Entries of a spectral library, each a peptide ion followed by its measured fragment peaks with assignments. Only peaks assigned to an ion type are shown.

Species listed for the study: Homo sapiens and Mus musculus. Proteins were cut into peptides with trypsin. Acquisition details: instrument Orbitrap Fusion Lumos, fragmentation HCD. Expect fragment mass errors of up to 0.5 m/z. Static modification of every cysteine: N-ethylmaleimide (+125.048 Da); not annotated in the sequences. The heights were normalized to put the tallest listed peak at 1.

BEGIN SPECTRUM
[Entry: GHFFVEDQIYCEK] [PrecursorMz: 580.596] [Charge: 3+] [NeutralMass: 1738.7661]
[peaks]
961.43 -- 0.24 b8+ M+1
960.45 -- 0.30 b8+
780.33 -- 0.39 y5+
717.32 -- 0.30 b6+
668.28 -- 0.43 y4+ M+1
667.30 -- 1.00 y4+
588.33 -- 0.65 b5+
504.26 -- 0.57 y3+
489.28 -- 0.28 b4+
342.19 -- 0.63 b3+
195.10 -- 0.28 b2+
147.16 -- 0.24 y1+
136.08 -- 0.28 imm(Y)
END SPECTRUM
Est. probability: 99%

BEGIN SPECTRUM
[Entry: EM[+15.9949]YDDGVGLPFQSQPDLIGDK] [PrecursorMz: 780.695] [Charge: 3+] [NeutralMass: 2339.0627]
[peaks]
1345.67 -- 0.35 y12+ M+1
1344.79 -- 0.52 y12+
1327.68 -- 0.16 y12-NH3+
1101.59 -- 0.21 y10+ M+1
1100.56 -- 0.34 y10+
1083.52 -- 0.20 y10-NH3+
996.36 -- 0.21 b9+
973.49 -- 0.19 y9+ M+1
972.55 -- 0.52 y9+
885.54 -- 0.23 y8+
884.42 -- 0.18 b8+ M+1
883.31 -- 0.43 b8+
865.38 -- 0.27 b8-H2O+
826.35 -- 0.17 b7+
758.39 -- 0.48 y7+ M+1
757.41 -- 1.00 y7+
727.25 -- 0.27 b6+
709.17 -- 0.18 b6-H2O+
673.25 -- 0.57 y12++
545.36 -- 0.24 y5+
432.32 -- 0.18 y4+
319.21 -- 0.45 y3+
259.04 -- 0.21 b2-H2O+
245.15 -- 0.25 y2-NH3+
END SPECTRUM
Est. probability: 99%

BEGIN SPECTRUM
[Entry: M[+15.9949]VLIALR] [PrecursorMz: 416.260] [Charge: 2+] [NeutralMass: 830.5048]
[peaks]
684.42 -- 0.15 y6+
586.42 -- 0.22 y5+ M+1
585.47 -- 1.00 y5+
472.35 -- 0.51 y4+
407.39 -- 0.11 prec-H2O++
360.24 -- 0.20 b3+
359.29 -- 0.37 y3+
342.15 -- 0.16 b3-H2O+
288.20 -- 0.17 y2+
271.24 -- 0.14 y2-NH3+
247.20 -- 0.15 b2+
219.13 -- 0.70 a2+
175.18 -- 0.42 y1+
158.10 -- 0.13 y1-NH3+
120.12 -- 0.17 a1+
END SPECTRUM
Est. probability: 99%

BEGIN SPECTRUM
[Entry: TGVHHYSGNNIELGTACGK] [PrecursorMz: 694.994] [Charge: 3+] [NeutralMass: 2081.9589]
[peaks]
1068.62 -- 0.12 b10+ M+1
1067.53 -- 0.32 b10+
1050.44 -- 0.09 b10-NH3+
953.50 -- 0.11 b9+
904.40 -- 0.27 y8+ M+1
903.47 -- 0.45 y8+
885.51 -- 0.14 y8-H2O+
839.55 -- 0.10 b8+
775.34 -- 0.15 y7+ M+1
774.40 -- 0.34 y7+
764.37 -- 0.08 b7-H2O+
756.35 -- 0.08 y7-H2O+
662.10 -- 0.27 y6+ M+1
661.24 -- 0.52 y6+
655.47 -- 0.20 b12++
534.39 -- 1.00 b10++
532.36 -- 0.11 b5+
477.24 -- 0.22 b9++
432.26 -- 0.17 y3+
204.11 -- 0.11 y2+
186.08 -- 0.08 y2-H2O+
END SPECTRUM
Est. probability: 99%